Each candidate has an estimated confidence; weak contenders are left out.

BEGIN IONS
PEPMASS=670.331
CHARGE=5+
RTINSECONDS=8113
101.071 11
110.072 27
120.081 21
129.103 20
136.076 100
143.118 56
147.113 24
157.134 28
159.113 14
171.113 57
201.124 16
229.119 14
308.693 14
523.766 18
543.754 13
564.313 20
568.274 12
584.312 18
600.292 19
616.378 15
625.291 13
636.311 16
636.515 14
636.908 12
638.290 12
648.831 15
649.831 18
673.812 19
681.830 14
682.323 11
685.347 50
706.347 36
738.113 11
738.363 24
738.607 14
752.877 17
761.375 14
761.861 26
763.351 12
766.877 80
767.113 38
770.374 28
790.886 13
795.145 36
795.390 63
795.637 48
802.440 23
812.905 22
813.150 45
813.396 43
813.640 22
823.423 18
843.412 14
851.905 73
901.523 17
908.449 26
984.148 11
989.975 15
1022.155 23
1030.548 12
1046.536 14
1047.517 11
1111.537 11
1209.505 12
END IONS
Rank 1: VAIDTGYRHIDGAYIYQN[Deamidated]EHEVGEAIREK
Reliability: fairly high
Chemical formula: C147H223N41O49
Calculated monoisotopic mass: 3346.6218 Da
Cleavages seen: 14 of 28
Measured neutral mass: 3346.619 Da
Stretches of unproven order: V1-A2, D4-G12, E21-V22, G23-E24, A25-E28
Marked peaks: imm Q = 101.071; imm H = 110.072; y1-H2O+ = 129.103; imm Y = 136.076; a2+ = 143.118; y1+ = 147.113; b2+ = 171.113; int. ID-CO = 201.124; int. ID = 229.119; y5++ = 308.693; y14+++ = 568.274; y10++ = 584.312; y5+ = 616.378; y27^5 = 636.311; y27^5 iso1 = 636.515; y11++ = 648.831; b12++ = 649.831; b13++ = 685.347; y12++ = 706.347; y13-H2O++ = 761.375; y13-NH3++ = 761.861; b14++ = 766.877; y13++ = 770.374; y7+ = 802.440; b15++ = 823.423; y14++ = 851.905; y15++ = 908.449; y16++ = 989.975; y26+++ = 1022.155; y9+ = 1030.548

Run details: The specimen is from Homo sapiens. Conditions of this sample: method: Q Exactive, LC-MS/MS. Proteolytic enzyme: trypsin. Dissociation method: HCD.